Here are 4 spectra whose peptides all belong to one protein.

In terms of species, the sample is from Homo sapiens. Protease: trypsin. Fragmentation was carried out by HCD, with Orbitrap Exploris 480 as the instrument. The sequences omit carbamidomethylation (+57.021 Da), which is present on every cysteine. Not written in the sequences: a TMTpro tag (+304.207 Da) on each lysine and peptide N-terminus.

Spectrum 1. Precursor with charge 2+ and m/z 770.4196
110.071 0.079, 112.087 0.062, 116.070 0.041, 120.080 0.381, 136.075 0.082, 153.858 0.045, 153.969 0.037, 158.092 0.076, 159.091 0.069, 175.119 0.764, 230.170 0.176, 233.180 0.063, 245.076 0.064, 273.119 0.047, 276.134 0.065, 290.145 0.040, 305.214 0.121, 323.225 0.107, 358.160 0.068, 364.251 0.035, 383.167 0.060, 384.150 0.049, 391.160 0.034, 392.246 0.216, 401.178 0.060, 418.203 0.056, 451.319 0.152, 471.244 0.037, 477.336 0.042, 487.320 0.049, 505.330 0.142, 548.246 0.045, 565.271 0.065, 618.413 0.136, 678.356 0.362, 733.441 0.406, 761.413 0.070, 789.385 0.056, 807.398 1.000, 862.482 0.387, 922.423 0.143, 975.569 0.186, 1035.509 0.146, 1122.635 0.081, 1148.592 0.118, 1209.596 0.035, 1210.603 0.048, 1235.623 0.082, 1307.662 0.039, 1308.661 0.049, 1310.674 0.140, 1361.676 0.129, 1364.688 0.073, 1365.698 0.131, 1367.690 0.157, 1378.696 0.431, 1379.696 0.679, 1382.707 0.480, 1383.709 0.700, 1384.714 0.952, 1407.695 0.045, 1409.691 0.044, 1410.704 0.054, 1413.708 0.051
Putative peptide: SIIDELFQDR, probability 0.99
Marked peaks: 112.087 (immonium R-NH3) | 120.080 (immonium F) | 158.092 (y1-NH3+) | 175.119 (y1+) | 245.076 (internal-DE) | 273.119 (y2-NH3+) | 276.134 (internal-FQ) | 290.145 (y2+) | 305.214 (cleaved tag) | 358.160 (internal-IDE) | 364.251 (a1+) | 391.160 (internal-FQD) | 392.246 (b1+) | 401.178 (y3-NH3+) | 418.203 (y3+) | 471.244 (internal-IIDE) | 477.336 (a2+) | 487.320 (b2-H2O+) | 505.330 (b2+) | 548.246 (y4-NH3+) | 565.271 (y4+) | 618.413 (b3+) | 678.356 (y5+) | 733.441 (b4+) | 761.413 (precursor-H2O++) | 789.385 (y6-H2O+) | 807.398 (y6+) | 862.482 (b5+) | 922.423 (y7+) | 975.569 (b6+) | 1035.509 (y8+) | 1122.635 (b7+) | 1148.592 (y9+)

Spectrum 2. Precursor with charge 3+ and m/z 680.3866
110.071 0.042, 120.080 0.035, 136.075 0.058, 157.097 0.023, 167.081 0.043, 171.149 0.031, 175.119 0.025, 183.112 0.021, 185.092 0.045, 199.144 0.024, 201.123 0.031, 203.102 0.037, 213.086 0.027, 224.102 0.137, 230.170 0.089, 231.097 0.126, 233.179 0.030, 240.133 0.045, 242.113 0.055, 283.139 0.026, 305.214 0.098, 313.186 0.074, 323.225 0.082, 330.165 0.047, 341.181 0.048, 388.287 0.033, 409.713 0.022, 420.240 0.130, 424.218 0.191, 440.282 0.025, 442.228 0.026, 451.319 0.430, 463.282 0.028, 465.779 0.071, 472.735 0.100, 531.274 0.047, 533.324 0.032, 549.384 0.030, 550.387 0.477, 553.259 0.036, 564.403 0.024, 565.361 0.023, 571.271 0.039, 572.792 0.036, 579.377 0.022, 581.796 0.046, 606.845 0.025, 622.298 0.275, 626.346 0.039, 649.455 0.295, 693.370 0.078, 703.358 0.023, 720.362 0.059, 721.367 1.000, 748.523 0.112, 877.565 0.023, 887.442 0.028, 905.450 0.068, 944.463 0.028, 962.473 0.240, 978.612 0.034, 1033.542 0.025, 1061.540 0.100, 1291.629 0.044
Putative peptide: DSDVPSGVTEVVVK, probability 0.99
Marked peaks: 157.097 (internal-GV) | 167.081 (internal-PS-H2O) | 171.149 (internal-VV-CO) | 183.112 (internal-VT-H2O) | 185.092 (internal-PS) | 199.144 (internal-VV) | 201.123 (internal-VT) | 203.102 (internal-TE-CO) | 213.086 (internal-TE-H2O) | 224.102 (internal-PSG-H2O) | 231.097 (internal-TE) | 242.113 (internal-PSG) | 305.214 (cleaved tag) | 330.165 (internal-VTE) | 341.181 (internal-VPSG) | 420.240 (b1+) | 442.228 (internal-PSGVT) | 451.319 (y1+) | 550.387 (y2+) | 571.271 (internal-PSGVTE) | 622.298 (b3+) | 649.455 (y3+) | 693.370 (a4+) | 703.358 (b4-H2O+) | 721.367 (b4+) | 748.523 (y4+) | 877.565 (y5+) | 887.442 (b6-H2O+) | 905.450 (b6+) | 944.463 (b7-H2O+) | 962.473 (b7+) | 978.612 (y6+) | 1033.542 (a8+) | 1061.540 (b8+) | 1291.629 (b10+)

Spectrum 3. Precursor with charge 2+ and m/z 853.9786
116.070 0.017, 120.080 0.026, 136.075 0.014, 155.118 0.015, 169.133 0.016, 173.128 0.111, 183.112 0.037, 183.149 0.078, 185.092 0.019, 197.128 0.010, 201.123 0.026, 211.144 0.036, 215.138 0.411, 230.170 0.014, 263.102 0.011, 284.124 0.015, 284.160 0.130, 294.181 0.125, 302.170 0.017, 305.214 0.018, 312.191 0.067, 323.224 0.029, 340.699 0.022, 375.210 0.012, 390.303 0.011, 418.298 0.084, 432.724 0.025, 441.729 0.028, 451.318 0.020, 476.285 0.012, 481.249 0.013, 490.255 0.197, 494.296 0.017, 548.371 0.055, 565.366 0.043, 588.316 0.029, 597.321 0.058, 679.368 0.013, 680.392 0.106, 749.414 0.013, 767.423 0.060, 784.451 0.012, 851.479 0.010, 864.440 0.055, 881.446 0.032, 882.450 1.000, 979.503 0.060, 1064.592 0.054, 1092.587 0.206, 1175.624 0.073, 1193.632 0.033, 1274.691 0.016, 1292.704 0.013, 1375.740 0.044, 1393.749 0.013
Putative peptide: LFDSDPITVTVPV, probability 0.99
Marked peaks: 120.080 (immonium F) | 173.128 (internal-TV-CO) | 183.112 (internal-TV-H2O) | 183.149 (internal-PI-CO) | 197.128 (y2-H2O+) | 201.123 (internal-TV) | 211.144 (internal-PI) | 215.138 (y2+) | 263.102 (internal-FD) | 284.160 (internal-TVT-H2O) | 294.181 (internal-PIT-H2O) | 302.170 (internal-TVT) | 305.214 (cleaved tag) | 312.191 (internal-PIT) | 390.303 (a1+) | 418.298 (b1+) | 565.366 (b2+) | 680.392 (b3+) | 749.414 (b4-H2O+) | 767.423 (b4+) | 864.440 (b5-H2O+) | 882.450 (b5+) | 979.503 (b6+) | 1064.592 (a7+) | 1092.587 (b7+) | 1175.624 (b8-H2O+) | 1193.632 (b8+) | 1274.691 (b9-H2O+) | 1292.704 (b9+) | 1375.740 (b10-H2O+) | 1393.749 (b10+)

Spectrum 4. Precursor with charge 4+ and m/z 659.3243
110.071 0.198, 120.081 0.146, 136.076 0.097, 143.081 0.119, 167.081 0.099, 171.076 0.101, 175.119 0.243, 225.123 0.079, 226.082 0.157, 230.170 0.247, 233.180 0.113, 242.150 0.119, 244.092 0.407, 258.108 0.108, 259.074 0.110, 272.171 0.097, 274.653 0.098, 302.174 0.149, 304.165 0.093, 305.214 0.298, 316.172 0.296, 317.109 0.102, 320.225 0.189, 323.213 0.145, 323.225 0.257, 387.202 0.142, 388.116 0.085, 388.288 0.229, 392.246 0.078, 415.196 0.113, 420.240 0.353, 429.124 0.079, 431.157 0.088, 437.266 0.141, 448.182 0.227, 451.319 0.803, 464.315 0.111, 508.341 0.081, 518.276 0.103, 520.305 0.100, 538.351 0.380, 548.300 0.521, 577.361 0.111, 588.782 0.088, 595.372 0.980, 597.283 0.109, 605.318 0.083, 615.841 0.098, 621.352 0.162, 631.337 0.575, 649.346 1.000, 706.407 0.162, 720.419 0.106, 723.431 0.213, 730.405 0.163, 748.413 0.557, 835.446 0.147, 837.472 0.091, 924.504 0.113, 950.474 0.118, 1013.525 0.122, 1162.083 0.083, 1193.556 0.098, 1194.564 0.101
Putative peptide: DQTVSDNELQEM[Oxidation]SNQGSK, probability 0.99
Marked peaks: 226.082 (internal-NE-H2O) | 242.150 (internal-LQ) | 244.092 (internal-NE) | 258.108 (internal-QE) | 305.214 (cleaved tag) | 317.109 (internal-SDN) | 392.246 (a1+) | 420.240 (b1+) | 451.319 (y1+) | 520.305 (a2+) | 538.351 (y2+) | 548.300 (b2+) | 577.361 (y3-H2O+) | 595.372 (y3+) | 621.352 (a3+) | 631.337 (b3-H2O+) | 649.346 (b3+) | 706.407 (y4-NH3+) | 720.419 (a4+) | 723.431 (y4+) | 730.405 (b4-H2O+) | 748.413 (b4+) | 835.446 (b5+) | 837.472 (y5+) | 924.504 (y6+) | 950.474 (b6+) | 1193.556 (b8+) | 1194.564 (b8+ 13C)

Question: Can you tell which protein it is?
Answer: Clusterin (CLU, P10909).

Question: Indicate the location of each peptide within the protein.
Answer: DQTVSDNELQEMSNQGSK (23-40), SIIDELFQDR (185-194), DSDVPSGVTEVVVK (395-408), LFDSDPITVTVPV (409-421).

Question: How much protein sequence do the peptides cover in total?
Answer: Together they cover 55 out of 449 residues (12%).